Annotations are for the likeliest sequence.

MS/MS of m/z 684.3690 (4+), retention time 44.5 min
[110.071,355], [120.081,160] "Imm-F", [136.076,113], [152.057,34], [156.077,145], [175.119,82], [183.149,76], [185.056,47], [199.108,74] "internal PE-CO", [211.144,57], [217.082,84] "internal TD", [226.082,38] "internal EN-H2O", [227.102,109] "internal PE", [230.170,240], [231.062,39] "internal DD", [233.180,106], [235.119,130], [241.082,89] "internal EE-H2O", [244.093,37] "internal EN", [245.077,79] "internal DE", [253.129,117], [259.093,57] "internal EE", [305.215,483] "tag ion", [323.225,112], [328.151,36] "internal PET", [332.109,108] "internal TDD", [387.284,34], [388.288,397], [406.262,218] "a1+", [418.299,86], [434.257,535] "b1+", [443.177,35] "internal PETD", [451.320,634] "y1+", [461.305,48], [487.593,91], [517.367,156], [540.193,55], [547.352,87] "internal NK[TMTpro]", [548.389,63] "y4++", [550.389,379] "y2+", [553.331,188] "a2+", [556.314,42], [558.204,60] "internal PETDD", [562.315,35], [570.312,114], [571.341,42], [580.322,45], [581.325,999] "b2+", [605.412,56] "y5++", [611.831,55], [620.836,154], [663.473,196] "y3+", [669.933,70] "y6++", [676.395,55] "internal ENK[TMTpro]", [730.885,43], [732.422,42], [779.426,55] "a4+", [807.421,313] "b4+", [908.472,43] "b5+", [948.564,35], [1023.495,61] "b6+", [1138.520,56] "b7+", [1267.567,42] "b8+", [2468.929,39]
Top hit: [TMTpro]-EFPETDDEEENK[TMTpro]LVK[TMTpro], confident
Monoisotopic mass: 2733.4530 Da
Cleavages seen: 13 of 14
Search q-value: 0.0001
Protein: Septin-7 (SEPTIN7, Q16181)
Position in protein: 224-238

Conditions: The sample was sourced from Homo sapiens. The peptides result from digestion with trypsin. Recorded with HCD fragmentation (instrument: Orbitrap Exploris 480).